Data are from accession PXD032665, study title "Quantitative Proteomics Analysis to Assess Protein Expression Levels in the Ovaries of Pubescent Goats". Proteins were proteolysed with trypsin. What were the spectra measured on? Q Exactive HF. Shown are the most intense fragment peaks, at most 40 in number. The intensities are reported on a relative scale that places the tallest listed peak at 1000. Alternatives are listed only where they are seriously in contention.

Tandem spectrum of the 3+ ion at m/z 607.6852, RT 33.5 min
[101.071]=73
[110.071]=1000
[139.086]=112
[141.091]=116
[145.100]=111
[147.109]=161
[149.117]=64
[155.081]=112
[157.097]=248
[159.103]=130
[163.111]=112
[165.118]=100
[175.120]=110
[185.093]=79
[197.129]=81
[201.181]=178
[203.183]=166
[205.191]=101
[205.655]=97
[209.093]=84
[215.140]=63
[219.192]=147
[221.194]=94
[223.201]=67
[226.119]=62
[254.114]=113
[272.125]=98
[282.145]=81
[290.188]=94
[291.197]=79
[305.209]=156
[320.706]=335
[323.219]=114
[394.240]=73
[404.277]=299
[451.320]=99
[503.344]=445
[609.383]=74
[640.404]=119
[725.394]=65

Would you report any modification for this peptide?
Yes, the peptide is modified: an iTRAQ 8-plex tag on the N-terminus and an iTRAQ 8-plex tag on K12.

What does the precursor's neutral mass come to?
Neutral mass = 3 × (m/z − 1.00728) = 1820.034 Da.

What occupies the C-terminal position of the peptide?
The residue is lysine (K).

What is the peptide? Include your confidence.
[+304.2054]-VVHFAEPGAGTK[+304.2054] (prob. 98%)

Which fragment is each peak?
[(110.07, "immonium H"), (155.08, "int PG"), (226.12, "int PGA"), (305.21, "whole tag"), (320.71, "b3(2+)"), (394.24, "b4(2+)"), (404.28, "b1"), (451.32, "y1"), (503.34, "b2"), (609.38, "y3"), (640.40, "b3")]

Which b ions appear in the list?
b1, b2, b3 and b4.